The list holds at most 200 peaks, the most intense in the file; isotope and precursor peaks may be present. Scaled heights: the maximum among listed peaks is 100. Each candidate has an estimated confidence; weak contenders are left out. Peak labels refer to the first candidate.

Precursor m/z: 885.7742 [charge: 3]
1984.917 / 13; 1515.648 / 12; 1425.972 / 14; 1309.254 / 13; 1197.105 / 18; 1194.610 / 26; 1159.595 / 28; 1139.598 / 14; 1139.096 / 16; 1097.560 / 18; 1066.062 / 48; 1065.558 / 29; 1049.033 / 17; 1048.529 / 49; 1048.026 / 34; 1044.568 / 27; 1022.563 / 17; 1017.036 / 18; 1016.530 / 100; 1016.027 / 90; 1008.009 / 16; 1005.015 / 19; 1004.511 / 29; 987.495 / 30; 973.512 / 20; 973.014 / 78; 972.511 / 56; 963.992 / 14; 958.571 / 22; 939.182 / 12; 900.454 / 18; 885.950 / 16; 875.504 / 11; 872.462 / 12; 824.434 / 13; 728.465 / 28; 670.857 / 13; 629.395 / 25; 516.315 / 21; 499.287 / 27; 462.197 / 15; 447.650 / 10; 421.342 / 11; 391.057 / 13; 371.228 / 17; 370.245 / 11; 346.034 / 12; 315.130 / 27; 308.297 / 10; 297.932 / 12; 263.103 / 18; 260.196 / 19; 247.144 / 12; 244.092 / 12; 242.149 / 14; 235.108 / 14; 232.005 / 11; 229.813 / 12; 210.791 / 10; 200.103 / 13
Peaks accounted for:
m/z 516.315: y4
m/z 1004.511: y18(2+)
m/z 1048.026: y19(2+) +S
m/z 1097.560: y20(2+) +V
m/z 200.103: b3 +AGA
m/z 315.130: b4 +D
m/z 462.197: b5 +F
m/z 370.245: y3-17
m/z 499.287: y4-17
m/z 1044.568: y10-64
m/z 1159.595: y11-64
m/z 972.511: y18-64(2+)
m/z 1016.027: y19-64(2+)
m/z 1065.558: y20-64(2+)
m/z 244.092: int. GAD
m/z 973.014: y18-64(2+) 13C
m/z 973.512: y18-64(2+) 13C2
m/z 1005.015: y18(2+) 13C
m/z 1016.530: y19-64(2+) 13C
m/z 1017.036: y19-64(2+) 13C2
m/z 1048.529: y19(2+) 13C
m/z 1049.033: y19(2+) 13C2
m/z 1066.062: y20-64(2+) 13C
Call: AGADFVSPFVGRLDDISTSGM[+15.9949]ELVR (90%)
PTMs: oxidation on M21; Elemental formula: C115H183N31O39S; Monoisotopic mass: 2654.3010 Da; Error: -0.1 ppm; Explained intensity: 58%; Bonds covered: 6 of 24; Measured neutral mass: 2654.301 Da; Stretches of unproven order: A1-A3, P8-M21, E22-R25

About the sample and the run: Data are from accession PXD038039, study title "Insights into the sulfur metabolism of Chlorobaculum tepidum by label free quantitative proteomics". The sample was sourced from Chlorobaculum tepidum TLS. Recorded for this sample: material: whole cell lysate; time: 40 hours post incubation. Digestion protease: trypsin. For these spectra the fragmentation method was HCD.